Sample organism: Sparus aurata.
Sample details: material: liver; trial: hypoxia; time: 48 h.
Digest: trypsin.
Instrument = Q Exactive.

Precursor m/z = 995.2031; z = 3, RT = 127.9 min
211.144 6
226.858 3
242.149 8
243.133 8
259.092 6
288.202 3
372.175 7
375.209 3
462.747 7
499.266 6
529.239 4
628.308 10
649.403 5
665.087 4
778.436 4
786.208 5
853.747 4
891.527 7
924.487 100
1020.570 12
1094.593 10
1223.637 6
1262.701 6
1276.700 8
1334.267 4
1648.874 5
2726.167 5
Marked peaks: PL internal = 211.144; b(3) = 242.149; IE internal = 243.133; EE internal = 259.092; y(2) = 288.202; IEE internal = 372.175; y(8)^2 = 462.747; b(5) = 499.266; b(6) = 628.308; PNKPLV internal = 649.403; y(8) = 924.487; y(10) = 1094.593; y(11) = 1223.637; b(12) = 1276.700
Match: AAVAWEPNKPLVIEEIEVAPPQANELR
Posterior probability: 90%
Modified residues: none
Calculated mass: 2982.5815 Da
Bonds covered: 8 of 26
Protein match: Alcohol dehydrogenase 1 (LOC115566466, A0A671WN04)
Position in protein: 12-38
Neutral mass: 2982.587 Da
Order taken from the database: A1-V3, A4-W5, P7-V12, I13-I16, V18-A19, P20-E25, L26-R27